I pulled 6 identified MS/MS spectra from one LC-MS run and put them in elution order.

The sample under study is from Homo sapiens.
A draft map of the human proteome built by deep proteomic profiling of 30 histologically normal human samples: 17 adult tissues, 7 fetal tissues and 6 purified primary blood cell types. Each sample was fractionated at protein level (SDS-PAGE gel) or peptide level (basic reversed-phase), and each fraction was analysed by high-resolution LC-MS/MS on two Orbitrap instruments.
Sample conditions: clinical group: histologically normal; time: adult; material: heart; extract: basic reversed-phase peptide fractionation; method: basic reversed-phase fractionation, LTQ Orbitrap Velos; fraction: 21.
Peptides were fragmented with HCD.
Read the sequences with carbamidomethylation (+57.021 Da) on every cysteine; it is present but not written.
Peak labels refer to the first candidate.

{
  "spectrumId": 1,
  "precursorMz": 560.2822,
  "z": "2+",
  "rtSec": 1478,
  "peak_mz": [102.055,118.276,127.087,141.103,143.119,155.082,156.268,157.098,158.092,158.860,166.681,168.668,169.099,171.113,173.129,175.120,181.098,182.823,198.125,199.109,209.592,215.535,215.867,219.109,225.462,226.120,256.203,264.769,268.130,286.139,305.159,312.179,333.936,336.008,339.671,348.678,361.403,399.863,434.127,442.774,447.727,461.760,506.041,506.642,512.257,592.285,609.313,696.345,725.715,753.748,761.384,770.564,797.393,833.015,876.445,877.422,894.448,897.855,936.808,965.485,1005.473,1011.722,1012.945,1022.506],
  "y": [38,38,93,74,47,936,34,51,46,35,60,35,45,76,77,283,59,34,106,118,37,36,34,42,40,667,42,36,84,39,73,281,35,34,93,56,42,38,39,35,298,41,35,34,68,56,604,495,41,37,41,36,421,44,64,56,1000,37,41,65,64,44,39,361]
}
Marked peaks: imm. E = 102.055, a_2 = 127.087, int AP-28 = 141.103, b_2 = 155.082, y_1-17 = 158.092, int AP = 169.099, int PT-28 = 171.113, y_1 = 175.120, int PT-18 = 181.098, a_3 = 198.125, int PT = 199.109, b_3 = 226.120, int PTS-18 = 268.130, int PTS = 286.139, y_5^2 = 305.159, y_2 = 312.179, y_6-18^2 = 339.671, y_6^2 = 348.678, y_8^2 = 447.727, y_4 = 512.257, y_5-17 = 592.285, y_5 = 609.313, y_6 = 696.345, y_7 = 797.393, y_8-17 = 877.422, y_8 = 894.448, y_9 = 965.485, y_10-17 = 1005.473, y_10 = 1022.506
Interpretation: PGAPTSPAEHR
Reliability: 0.99
Cleavages seen: 9 of 10
Protein's organism: Homo sapiens

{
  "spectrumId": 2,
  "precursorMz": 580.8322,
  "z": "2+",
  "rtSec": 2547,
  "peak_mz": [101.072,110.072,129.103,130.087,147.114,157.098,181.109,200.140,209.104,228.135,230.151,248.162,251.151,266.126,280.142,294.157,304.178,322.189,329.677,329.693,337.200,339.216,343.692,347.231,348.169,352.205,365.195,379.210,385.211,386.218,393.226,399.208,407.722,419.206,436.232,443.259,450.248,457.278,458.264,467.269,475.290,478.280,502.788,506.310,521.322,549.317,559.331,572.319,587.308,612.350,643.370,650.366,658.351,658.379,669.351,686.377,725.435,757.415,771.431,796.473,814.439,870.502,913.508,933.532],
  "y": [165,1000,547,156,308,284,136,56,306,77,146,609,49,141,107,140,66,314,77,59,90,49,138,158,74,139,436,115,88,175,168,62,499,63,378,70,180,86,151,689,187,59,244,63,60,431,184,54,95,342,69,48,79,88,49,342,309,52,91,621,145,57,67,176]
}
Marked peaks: imm. Q = 101.072, imm. H = 110.072, a_1 = 129.103, y_1-17 = 130.087, y_1 = 147.114, b_1 = 157.098, int AH-28 = 181.109, a_2 = 200.140, int AH = 209.104, b_2 = 228.135, y_2-18 = 230.151, y_2 = 248.162, int IH = 251.151, int HQ = 266.126, int AHA = 280.142, int HAI = 322.189, a_3 = 337.200, b_6^2 = 343.692, y_3 = 347.231, b_3 = 365.195, int IHQ = 379.210, int AHAI = 393.226, b_7-17^2 = 399.208, b_7^2 = 407.722, b_4 = 436.232, int AIHQ = 450.248, y_4-18 = 457.278, y_4-17 = 458.264, y_8^2 = 467.269, y_4 = 475.290, int IHQV = 478.280, y_9^2 = 502.788, a_5 = 521.322, b_5 = 549.317, parent-17^2 = 572.319, y_5 = 612.350, a_6 = 658.379, b_6 = 686.377, y_6 = 725.435, y_7 = 796.473, b_7 = 814.439, b_8 = 913.508, y_8 = 933.532
Interpretation: [Carbamyl]-LAHAIHQVTK
Reliability: 0.99
Cleavages seen: 9 of 9
Protein's organism: Homo sapiens

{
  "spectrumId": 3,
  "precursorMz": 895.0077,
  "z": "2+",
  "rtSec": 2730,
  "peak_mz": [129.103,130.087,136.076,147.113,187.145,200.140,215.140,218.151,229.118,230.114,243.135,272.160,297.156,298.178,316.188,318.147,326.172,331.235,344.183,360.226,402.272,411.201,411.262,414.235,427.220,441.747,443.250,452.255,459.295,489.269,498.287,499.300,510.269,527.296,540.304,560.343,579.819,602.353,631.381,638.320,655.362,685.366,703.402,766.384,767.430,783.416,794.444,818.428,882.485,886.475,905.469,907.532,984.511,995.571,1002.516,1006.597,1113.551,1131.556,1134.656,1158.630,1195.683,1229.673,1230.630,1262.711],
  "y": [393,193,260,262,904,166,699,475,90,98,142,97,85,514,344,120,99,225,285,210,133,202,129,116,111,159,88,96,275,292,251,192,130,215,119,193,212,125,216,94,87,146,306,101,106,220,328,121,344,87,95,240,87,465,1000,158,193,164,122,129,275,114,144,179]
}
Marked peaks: y_1-18 = 129.103, y_1-17 = 130.087, imm. Y = 136.076, y_1 = 147.113, y_2-18 = 200.140, y_2 = 218.151, int ATG = 230.114, b_3-17 = 297.156, y_3 = 331.235, y_4 = 402.272, b_4-17 = 411.201, b_8^2 = 441.747, y_5 = 459.295, b_9^2 = 498.287, a_5 = 499.300, b_5-17 = 510.269, b_5 = 527.296, y_6 = 560.343, b_10^2 = 579.819, y_7 = 631.381, b_13-18^2 = 685.366, b_7-17 = 766.384, b_7 = 783.416, y_8 = 794.444, b_8 = 882.485, y_9 = 907.532, b_9 = 995.571, y_10 = 1006.597, y_11 = 1134.656, b_10 = 1158.630, b_11 = 1229.673, y_12 = 1262.711
Interpretation: KGQNVQQVIYATGALAK
Reliability: 0.99
Cleavages seen: 12 of 16
Protein's organism: Homo sapiens

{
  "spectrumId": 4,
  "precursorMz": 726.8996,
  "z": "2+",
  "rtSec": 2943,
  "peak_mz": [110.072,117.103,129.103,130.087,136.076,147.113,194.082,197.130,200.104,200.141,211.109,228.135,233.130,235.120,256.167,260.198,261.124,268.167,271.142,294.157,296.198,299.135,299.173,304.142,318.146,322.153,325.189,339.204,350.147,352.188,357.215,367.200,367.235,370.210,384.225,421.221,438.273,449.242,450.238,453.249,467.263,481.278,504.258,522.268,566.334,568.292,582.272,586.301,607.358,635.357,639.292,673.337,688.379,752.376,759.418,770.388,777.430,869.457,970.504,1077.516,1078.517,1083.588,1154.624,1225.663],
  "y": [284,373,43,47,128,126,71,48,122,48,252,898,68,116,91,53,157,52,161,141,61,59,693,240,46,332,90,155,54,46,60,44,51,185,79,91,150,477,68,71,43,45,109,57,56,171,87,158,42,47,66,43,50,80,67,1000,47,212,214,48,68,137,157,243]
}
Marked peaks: imm. H = 110.072, imm. Y = 136.076, int VP = 197.130, int QA = 200.104, a_2 = 200.141, b_2-17 = 211.109, b_2 = 228.135, int PY-28 = 233.130, int HP = 235.120, int AAL = 256.167, int PY = 261.124, int QAA = 271.142, b_3 = 299.173, int PSH-18 = 304.142, int PYG = 318.146, int PSH = 322.153, y_3 = 352.188, int AALT = 357.215, b_4 = 370.210, int QAAL = 384.225, int VPSH = 421.221, y_4 = 449.242, b_6-18 = 566.334, int PSHPY = 582.272, y_5 = 586.301, int PSHPYG = 639.292, y_6 = 673.337, y_7-18 = 752.376, y_7 = 770.388, y_8 = 869.457, y_9 = 970.504, y_10 = 1083.588, y_11 = 1154.624, y_12 = 1225.663
Interpretation: VQAALTVPSHPYGI
Reliability: 0.99
Cleavages seen: 10 of 13
Protein's organism: Homo sapiens

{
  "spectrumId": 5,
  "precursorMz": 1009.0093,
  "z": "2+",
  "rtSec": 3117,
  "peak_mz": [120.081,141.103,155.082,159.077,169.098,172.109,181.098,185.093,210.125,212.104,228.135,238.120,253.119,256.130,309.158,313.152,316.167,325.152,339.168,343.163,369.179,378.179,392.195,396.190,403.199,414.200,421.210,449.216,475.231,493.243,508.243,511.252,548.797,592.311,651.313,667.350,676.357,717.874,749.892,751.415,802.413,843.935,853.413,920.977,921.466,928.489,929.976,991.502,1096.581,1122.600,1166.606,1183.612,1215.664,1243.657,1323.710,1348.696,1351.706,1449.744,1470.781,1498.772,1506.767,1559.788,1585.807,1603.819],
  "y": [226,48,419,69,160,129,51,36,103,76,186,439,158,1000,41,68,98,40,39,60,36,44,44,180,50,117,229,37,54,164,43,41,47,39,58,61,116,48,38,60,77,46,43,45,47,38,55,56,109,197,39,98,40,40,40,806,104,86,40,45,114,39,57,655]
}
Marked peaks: imm. F = 120.081, int PA-28 = 141.103, int PG = 155.082, b_2 = 159.077, int PA = 169.098, int SP = 185.093, a_3 = 228.135, b_3-18 = 238.120, y_2 = 253.119, b_3 = 256.130, b_4 = 313.152, int PAF = 316.167, int SPGT = 343.163, b_5-18 = 396.190, y_4-18 = 403.199, b_5 = 414.200, y_4 = 421.210, b_6-18 = 493.243, y_5 = 508.243, b_6 = 511.252, b_8-18 = 651.313, y_15^2 = 802.413, y_16-18^2 = 843.935, y_8 = 853.413, y_18-18^2 = 920.977, y_18-17^2 = 921.466, y_18^2 = 929.976, y_9-18 = 991.502, y_10 = 1122.600, b_13-18 = 1243.657, y_12 = 1348.696, y_13 = 1449.744, y_14 = 1506.767, y_15-18 = 1585.807, y_15 = 1603.819
Interpretation: ASPGTPGTPELRPTFSPAFS
Reliability: 0.99
Cleavages seen: 12 of 19
Protein's organism: Homo sapiens

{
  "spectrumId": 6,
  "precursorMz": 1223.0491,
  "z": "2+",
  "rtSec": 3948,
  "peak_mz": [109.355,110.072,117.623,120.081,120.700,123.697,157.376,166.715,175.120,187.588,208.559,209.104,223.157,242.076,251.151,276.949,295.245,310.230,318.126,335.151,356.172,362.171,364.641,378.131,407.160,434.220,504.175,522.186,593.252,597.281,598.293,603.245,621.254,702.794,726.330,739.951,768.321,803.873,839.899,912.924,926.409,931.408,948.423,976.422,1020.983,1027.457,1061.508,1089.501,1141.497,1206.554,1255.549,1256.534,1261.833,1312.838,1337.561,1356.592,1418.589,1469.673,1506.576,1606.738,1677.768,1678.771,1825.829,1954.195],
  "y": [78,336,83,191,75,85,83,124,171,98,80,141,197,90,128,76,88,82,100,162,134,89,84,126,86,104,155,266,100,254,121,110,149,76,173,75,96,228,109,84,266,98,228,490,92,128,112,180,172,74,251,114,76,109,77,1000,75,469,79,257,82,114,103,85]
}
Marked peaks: imm. H = 110.072, imm. F = 120.081, y_1 = 175.120, int AH = 209.104, int HI-28 = 223.157, b_3-18 = 242.076, int HI = 251.151, y_2-17 = 318.126, y_2 = 335.151, int FAH = 356.172, int FDV = 362.171, int DFD = 378.131, b_4 = 407.160, y_3 = 434.220, b_5-18 = 504.175, b_5 = 522.186, y_4 = 597.281, b_6-18 = 603.245, b_6 = 621.254, y_5 = 726.330, b_7 = 768.321, y_13^2 = 803.873, y_15^2 = 912.924, y_7 = 926.409, a_9 = 948.423, b_9 = 976.422, y_8 = 1027.457, a_10 = 1061.508, b_10 = 1089.501, y_9 = 1141.497, y_10 = 1255.549, y_11 = 1356.592, y_12 = 1469.673, y_13 = 1606.738, y_14 = 1677.768, y_14 isotope = 1678.771
Interpretation: GSDFDVFAHITNNTAEEYVCR
Reliability: 0.99
Cleavages seen: 16 of 20
Protein's organism: Homo sapiens